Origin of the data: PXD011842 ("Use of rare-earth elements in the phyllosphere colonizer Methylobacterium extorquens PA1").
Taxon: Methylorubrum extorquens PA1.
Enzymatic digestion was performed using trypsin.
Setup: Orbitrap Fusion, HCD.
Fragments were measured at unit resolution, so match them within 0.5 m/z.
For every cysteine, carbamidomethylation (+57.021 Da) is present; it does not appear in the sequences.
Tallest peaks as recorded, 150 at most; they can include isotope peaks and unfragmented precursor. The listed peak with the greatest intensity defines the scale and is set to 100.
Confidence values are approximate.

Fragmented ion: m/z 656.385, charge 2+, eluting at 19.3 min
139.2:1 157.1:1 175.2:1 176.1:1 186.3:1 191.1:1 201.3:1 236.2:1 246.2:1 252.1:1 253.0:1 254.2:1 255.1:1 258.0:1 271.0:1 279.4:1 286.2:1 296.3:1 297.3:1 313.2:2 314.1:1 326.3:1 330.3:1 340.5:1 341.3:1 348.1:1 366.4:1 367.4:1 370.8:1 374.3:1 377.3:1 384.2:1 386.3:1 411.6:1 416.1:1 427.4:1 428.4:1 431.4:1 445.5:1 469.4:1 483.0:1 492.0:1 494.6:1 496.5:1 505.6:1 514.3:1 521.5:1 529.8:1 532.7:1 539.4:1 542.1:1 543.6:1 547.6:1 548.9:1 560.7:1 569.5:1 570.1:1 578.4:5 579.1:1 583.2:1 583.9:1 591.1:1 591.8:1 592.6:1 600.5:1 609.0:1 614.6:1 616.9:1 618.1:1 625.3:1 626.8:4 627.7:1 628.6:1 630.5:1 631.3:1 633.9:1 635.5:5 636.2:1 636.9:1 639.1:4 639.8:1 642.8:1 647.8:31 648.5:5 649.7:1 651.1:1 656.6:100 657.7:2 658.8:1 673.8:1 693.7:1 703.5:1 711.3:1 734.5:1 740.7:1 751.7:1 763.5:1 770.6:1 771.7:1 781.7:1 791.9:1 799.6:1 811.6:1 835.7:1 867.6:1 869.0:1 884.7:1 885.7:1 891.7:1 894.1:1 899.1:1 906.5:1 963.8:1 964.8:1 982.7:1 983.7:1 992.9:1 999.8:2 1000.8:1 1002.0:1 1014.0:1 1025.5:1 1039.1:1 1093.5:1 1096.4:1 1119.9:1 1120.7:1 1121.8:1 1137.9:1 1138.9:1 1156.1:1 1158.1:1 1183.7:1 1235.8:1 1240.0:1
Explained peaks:
175.2,y1
884.7,y7
999.8,y8
578.4,y9^2+
313.2,b2
428.4,b3
647.8,prec-18^2+
885.7,y7 iso1
1000.8,y8 iso1
Best match: RRDNLILQQR
Probability: 90%
Modified residues: none; Elemental formula: C54H98N22O16; Calculated mass: 1310.7531 Da; Intensity explained: 24%; Bonds covered: 4 of 9; Source protein: DNA-directed RNA polymerase subunit beta' (rpoC, A9W8N9); Protein positions: 1376-1385; Protein's organism: Methylorubrum extorquens; Measured neutral mass: 1310.755 Da